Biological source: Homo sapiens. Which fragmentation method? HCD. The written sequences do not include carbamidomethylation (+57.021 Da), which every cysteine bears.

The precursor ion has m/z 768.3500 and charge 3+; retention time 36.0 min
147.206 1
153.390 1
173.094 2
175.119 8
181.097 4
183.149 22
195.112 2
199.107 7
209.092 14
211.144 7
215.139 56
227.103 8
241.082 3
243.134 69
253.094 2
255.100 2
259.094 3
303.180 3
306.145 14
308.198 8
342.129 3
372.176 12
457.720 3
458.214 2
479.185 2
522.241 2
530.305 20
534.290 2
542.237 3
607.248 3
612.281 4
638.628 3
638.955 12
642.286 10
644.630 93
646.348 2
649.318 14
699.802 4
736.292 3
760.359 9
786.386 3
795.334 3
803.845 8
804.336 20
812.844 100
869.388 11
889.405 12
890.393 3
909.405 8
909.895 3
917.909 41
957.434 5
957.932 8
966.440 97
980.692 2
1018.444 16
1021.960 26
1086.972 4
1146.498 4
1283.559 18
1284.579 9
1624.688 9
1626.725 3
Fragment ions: 175.119: y1 +R, 303.180: y2 +Q, 530.305: y4 +NL, 760.359: y6 +DD, 889.405: y7 +E, 1018.444: y8 +E, 1146.498: y9 +Q, 1283.559: y10 +H, 642.286: y10(2+), 699.802: y11(2+) +D, 1624.688: y13 +PE, 812.844: y13(2+), 869.388: y14(2+) +L, 917.909: y15(2+) +P, 966.440: y16(2+) +P, 644.630: y16(3+), 243.134: b2 +LE, 372.176: b3 +E, 803.845: y13-H2O(2+), 804.336: y13-NH3(2+), 909.405: y15-NH3(2+), 957.434: y16-H2O(2+), 957.932: y16-NH3(2+), 1021.960: y17-H2O(2+), 1086.972: y18-NH3(2+), 215.139: a2, 183.149: internal PL-CO, 195.112: internal PP, 199.107: internal EP-CO, 209.092: internal EP-H2O, 211.144: internal PL, 227.103: internal EP, 241.082: internal EE-H2O, 253.094: internal DH, 259.094: internal EE, 308.198: internal PPL, 342.129: internal PED, 479.185: internal PEDH, 534.290: internal PPLPE, 607.248: internal PEDHQ, 649.318: internal PPLPED, 736.292: internal PEDHQE
Best match: LEEPPLPEDHQEEDDNLQR
Confidence: 90%
Modified residues: none
Chemical formula: C96H147N27O39
Precursor error: -2.9 ppm
Stretches of unproven order: L1-E2, P7-E8, N16-L17